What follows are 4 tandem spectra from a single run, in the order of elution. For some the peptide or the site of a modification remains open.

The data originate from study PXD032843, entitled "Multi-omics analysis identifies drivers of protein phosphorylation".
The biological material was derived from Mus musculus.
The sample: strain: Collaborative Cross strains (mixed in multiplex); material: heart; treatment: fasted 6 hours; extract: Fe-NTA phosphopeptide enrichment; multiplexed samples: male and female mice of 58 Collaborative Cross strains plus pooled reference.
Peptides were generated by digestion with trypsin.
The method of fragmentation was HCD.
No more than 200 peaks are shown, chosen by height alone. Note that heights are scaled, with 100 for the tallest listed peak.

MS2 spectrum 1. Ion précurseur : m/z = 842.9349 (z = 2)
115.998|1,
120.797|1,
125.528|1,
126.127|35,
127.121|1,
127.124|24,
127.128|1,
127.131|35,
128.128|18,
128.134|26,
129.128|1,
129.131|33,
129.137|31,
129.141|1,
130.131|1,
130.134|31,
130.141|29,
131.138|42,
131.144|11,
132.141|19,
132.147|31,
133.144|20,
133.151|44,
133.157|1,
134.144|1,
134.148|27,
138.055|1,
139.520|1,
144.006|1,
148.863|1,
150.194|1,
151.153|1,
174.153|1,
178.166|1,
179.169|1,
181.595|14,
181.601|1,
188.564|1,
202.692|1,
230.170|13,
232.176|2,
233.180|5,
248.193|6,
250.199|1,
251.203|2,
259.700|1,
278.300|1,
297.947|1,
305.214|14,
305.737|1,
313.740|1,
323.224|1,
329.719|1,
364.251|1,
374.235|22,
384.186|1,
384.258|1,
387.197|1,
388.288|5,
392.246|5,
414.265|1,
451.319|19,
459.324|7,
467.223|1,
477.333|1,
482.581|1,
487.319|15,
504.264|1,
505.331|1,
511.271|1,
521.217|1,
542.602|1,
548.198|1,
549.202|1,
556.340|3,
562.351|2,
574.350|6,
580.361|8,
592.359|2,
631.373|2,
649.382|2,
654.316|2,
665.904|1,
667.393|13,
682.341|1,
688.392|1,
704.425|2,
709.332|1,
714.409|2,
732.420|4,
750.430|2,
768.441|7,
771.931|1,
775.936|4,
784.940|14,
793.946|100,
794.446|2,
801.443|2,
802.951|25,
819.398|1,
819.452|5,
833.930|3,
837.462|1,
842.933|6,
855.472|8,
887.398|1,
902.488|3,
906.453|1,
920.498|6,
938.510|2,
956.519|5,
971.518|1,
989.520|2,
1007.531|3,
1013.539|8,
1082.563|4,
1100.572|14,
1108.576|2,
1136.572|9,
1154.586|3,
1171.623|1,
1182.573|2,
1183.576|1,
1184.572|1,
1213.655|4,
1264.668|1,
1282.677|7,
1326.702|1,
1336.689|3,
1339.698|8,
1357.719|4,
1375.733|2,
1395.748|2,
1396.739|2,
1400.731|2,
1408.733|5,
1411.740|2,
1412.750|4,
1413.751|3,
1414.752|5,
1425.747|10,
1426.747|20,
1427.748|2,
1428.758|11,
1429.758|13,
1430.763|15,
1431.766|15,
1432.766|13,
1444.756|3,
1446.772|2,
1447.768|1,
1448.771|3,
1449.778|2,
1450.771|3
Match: (+304.21)-S(+79.97)ISGTSTSEK(+304.21) (95%)
Modifications: a TMTpro tag on the N-terminus, phosphorylation on S1 and a TMTpro tag on K10 | Matched intensity: 67% | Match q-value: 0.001 | Taxon: Mus musculus | Observed mass: 1683.855 Da | Residues whose order the peaks leave open: none
Assignments:
y1: 451.319
y2: 580.361
y3: 667.393
y4: 768.441
y5: 855.472
y6: 956.519
y7: 1013.539
y8: 1100.572
y9: 1213.655
y2-H2O: 562.351
y3-H2O: 649.382
y4-H2O: 750.430
y5-H2O: 837.462
y6-H2O: 938.510
y8-H2O: 1082.563
b2-H3PO4: 487.319
b3-H3PO4: 574.350
b3-H2O: 654.316
b4-H3PO4: 631.373
b5-H3PO4: 732.420
b6-H3PO4: 819.452
b7-H3PO4: 920.498
b8-H3PO4: 1007.531
b9-H3PO4: 1136.572
prec-H3PO4++: 793.946
prec-H2O++: 833.930
prec++: 842.933
intact tag: 305.214
tag reporter: 126.127
tag reporter: 127.121
tag reporter: 127.124
tag reporter: 127.128
tag reporter: 127.131
tag reporter: 128.128
tag reporter: 128.134
tag reporter: 129.128
tag reporter: 129.131
tag reporter: 129.137
tag reporter: 129.141
tag reporter: 130.131
tag reporter: 130.134
tag reporter: 130.141
tag reporter: 131.138
tag reporter: 131.144
tag reporter: 132.141
tag reporter: 132.147
tag reporter: 133.144
tag reporter: 133.151
tag reporter: 133.157
tag reporter: 134.144
tag reporter: 134.148
prec-H3PO4++ isotope: 794.446

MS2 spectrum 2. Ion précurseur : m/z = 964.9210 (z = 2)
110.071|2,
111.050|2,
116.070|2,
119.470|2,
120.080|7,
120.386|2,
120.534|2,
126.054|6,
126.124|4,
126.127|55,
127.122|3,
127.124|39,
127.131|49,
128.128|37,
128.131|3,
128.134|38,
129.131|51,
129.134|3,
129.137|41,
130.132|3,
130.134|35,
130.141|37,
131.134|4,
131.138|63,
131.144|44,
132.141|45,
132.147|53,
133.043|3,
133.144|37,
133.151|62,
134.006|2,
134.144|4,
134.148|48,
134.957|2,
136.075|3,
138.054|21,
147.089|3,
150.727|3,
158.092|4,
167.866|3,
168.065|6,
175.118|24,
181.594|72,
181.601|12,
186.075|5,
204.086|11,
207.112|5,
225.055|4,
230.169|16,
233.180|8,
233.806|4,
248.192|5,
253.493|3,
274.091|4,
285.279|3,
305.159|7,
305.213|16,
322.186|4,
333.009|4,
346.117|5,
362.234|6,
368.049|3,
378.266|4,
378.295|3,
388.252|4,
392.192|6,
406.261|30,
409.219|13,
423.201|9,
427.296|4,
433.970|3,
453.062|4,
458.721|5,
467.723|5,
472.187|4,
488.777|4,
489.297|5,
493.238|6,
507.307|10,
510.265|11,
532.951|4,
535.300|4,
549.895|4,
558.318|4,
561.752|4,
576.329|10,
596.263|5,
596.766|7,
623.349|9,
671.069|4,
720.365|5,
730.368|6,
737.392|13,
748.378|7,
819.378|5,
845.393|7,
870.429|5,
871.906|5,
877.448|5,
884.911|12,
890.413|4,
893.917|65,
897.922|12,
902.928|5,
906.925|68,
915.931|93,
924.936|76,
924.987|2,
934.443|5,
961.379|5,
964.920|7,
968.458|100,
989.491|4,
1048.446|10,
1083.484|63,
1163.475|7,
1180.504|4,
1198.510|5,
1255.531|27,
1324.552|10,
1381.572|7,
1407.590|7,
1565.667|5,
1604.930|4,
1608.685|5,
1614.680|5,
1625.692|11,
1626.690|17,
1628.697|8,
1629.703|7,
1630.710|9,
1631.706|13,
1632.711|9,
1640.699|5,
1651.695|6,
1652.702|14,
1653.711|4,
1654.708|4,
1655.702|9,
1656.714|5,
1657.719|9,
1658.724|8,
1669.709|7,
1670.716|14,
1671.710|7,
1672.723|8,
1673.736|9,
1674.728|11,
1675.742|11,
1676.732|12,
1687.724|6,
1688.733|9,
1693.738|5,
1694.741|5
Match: (+304.21)-TTS(+79.97)GDDAC(+57.02)NLTSFR (99%)
Modifications: a TMTpro tag on the N-terminus, phosphorylation on S3 and carbamidomethylation on C8 | Matched intensity: 59% | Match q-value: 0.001 | Taxon: Mus musculus | Observed mass: 1927.827 Da | Residues whose order the peaks leave open: A7-C8
Assignments:
y1: 175.118
y2: 322.186
y3: 409.219
y4: 510.265
y5: 623.349
y6: 737.392
y8: 968.458
y9: 1083.484
y10: 1198.510
y11: 1255.531
b1: 406.261
b2: 507.307
b6: 961.379
y1-NH3: 158.092
y2-NH3: 305.159
y3-NH3: 392.192
y4-NH3: 493.238
y6-NH3: 720.365
y10-H2O: 1180.504
y12-H3PO4: 1324.552
b2-H2O: 489.297
b3-H3PO4: 576.329
b5-H3PO4: 748.378
b7-H3PO4: 934.443
a1: 378.266
prec-H3PO4++: 915.931
prec++: 964.920
internal AC(+57.02)N: 346.117
imm(F): 120.080
imm(C(cam)): 133.043
intact tag: 305.213
tag reporter: 126.124
tag reporter: 126.127
tag reporter: 127.122
tag reporter: 127.124
tag reporter: 127.131
tag reporter: 128.128
tag reporter: 128.131
tag reporter: 128.134
tag reporter: 129.131
tag reporter: 129.134
tag reporter: 129.137
tag reporter: 130.132
tag reporter: 130.134
tag reporter: 130.141
tag reporter: 131.134
tag reporter: 131.138
tag reporter: 131.144
tag reporter: 132.141
tag reporter: 132.147
tag reporter: 133.144
tag reporter: 133.151
tag reporter: 134.144
tag reporter: 134.148

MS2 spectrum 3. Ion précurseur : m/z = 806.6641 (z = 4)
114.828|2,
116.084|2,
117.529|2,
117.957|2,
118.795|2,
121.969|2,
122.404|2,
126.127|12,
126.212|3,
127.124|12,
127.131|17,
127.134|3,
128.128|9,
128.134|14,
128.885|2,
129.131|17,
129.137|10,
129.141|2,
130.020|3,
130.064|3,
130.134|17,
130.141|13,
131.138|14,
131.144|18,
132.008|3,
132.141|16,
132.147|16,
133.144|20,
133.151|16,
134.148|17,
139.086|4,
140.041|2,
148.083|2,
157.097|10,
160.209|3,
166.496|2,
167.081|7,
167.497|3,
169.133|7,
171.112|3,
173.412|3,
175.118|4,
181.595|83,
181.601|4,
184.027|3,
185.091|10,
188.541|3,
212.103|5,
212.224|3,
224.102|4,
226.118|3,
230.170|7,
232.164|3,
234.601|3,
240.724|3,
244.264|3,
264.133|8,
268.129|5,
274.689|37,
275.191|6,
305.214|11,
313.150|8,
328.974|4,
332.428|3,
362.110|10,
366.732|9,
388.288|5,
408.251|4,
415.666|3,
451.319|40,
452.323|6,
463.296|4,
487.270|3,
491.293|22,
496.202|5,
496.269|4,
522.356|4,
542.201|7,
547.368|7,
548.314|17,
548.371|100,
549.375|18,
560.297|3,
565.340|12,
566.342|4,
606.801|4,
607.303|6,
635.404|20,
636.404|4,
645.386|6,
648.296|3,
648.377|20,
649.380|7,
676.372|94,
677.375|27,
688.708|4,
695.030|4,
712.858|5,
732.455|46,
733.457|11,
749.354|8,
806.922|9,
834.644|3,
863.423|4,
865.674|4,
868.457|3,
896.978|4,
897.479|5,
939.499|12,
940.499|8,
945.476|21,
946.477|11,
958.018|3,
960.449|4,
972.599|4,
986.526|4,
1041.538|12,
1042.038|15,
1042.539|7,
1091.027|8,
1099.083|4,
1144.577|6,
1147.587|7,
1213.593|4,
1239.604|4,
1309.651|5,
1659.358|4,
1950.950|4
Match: (+304.21)-WGQPPS(+79.97)PTPVPRPPDADPNTPSPK(+304.21) (65%); else (+304.21)-WGQPPSPT(+79.97)PVPRPPDADPNTPSPK(+304.21) (20%)
Same sequence; the site is what is uncertain.
Taxon: Mus musculus | Observed mass: 3222.627 Da
Assignments, assuming the first:
y1: 451.319
y2: 548.371
y2++: 274.689
y3: 635.404
y4: 732.455
y4++: 366.732
y14++: 896.978
b1: 491.293
b2: 548.314
b3: 676.372
y5-H2O++: 408.251
y16-NH3++: 986.526
b6-H3PO4: 939.499
b17-H3PO4++: 1041.538
a1: 463.296
a3: 648.377
internal PS-CO: 157.097
internal PS-H2O: 167.081
internal PS: 185.091
internal PN: 212.103
internal QP: 226.118
internal PNT: 313.150
internal PPS(+79.97): 362.110
internal PPDAD: 496.202
intact tag: 305.214
tag reporter: 126.127
tag reporter: 127.124
tag reporter: 127.131
tag reporter: 127.134
tag reporter: 128.128
tag reporter: 128.134
tag reporter: 129.131
tag reporter: 129.137
tag reporter: 129.141
tag reporter: 130.134
tag reporter: 130.141
tag reporter: 131.138
tag reporter: 131.144
tag reporter: 132.141
tag reporter: 132.147
tag reporter: 133.144
tag reporter: 133.151
tag reporter: 134.148
y2++ isotope: 275.191
y1 isotope: 452.323
y2 isotope: 549.375
y3 isotope: 636.404
a3 isotope: 649.380
b3 isotope: 677.375
y4 isotope: 733.457
y14++ isotope: 897.479
b6-H3PO4 isotope: 940.499
b17-H3PO4++ isotope: 1042.038
b17-H3PO4++ 2nd isotope: 1042.539

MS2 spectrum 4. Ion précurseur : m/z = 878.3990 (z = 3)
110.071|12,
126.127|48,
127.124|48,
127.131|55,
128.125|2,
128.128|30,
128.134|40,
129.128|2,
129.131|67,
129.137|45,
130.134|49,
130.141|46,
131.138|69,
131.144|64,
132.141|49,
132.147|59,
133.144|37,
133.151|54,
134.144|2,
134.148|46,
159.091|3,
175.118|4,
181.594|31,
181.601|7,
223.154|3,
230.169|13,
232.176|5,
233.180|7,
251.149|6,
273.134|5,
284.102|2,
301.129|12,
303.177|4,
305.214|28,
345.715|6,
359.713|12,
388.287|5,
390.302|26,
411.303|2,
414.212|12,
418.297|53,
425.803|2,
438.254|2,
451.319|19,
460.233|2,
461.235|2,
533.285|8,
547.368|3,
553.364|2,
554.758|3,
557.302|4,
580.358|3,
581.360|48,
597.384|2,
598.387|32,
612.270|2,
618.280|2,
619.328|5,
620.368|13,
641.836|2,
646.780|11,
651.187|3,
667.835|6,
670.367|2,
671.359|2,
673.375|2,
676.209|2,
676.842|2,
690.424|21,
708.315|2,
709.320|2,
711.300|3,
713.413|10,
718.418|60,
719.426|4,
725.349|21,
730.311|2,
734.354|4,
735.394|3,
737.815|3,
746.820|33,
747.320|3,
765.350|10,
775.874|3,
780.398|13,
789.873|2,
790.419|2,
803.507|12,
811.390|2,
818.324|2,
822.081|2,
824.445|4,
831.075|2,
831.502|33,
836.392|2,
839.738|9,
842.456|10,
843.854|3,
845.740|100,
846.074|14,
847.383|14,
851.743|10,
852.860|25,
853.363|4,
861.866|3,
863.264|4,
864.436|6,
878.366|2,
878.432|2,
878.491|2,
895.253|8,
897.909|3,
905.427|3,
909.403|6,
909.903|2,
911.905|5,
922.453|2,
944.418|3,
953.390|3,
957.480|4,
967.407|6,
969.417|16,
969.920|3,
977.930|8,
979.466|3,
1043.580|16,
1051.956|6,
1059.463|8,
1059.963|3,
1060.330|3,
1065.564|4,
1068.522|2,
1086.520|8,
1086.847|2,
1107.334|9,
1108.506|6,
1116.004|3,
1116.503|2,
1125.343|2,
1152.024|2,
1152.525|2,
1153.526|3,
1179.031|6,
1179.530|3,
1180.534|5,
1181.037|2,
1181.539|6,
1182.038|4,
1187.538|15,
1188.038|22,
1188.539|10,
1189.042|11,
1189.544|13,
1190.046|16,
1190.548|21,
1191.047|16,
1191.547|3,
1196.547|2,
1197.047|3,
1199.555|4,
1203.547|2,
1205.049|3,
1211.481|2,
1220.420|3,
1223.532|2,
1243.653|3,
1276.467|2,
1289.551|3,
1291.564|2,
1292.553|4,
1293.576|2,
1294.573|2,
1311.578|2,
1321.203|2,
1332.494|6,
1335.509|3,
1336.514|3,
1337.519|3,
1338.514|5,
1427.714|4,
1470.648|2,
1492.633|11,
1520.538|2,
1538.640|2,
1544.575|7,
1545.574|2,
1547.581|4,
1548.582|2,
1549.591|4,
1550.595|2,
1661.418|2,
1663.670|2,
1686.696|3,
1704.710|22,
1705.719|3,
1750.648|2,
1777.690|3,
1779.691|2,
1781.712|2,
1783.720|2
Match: (+304.21)-IYQ(+0.98)FPDC(+57.02)DSDEDEDFK(+304.21) as its M+1 isotope (85%)
Modifications: a TMTpro tag on the N-terminus, deamidation on Q3, carbamidomethylation on C7 and a TMTpro tag on K16 | Matched intensity: 49% | Taxon: Mus musculus | Observed mass: 2632.175 Da (M+1 peak) | Residues whose order the peaks leave open: Q3-D10
Assignments:
y1: 451.319
y2: 598.387
y3: 713.413
y4: 842.456
y5: 957.480
y6: 1086.520
b1: 418.297
b2: 581.360
y4-H2O: 824.445
y6-H2O: 1068.522
y13-NH3++: 953.390
a1: 390.302
a2: 553.364
intact tag: 305.214
tag reporter: 126.127
tag reporter: 127.124
tag reporter: 127.131
tag reporter: 128.125
tag reporter: 128.128
tag reporter: 128.134
tag reporter: 129.128
tag reporter: 129.131
tag reporter: 129.137
tag reporter: 130.134
tag reporter: 130.141
tag reporter: 131.138
tag reporter: 131.144
tag reporter: 132.141
tag reporter: 132.147
tag reporter: 133.144
tag reporter: 133.151
tag reporter: 134.144
tag reporter: 134.148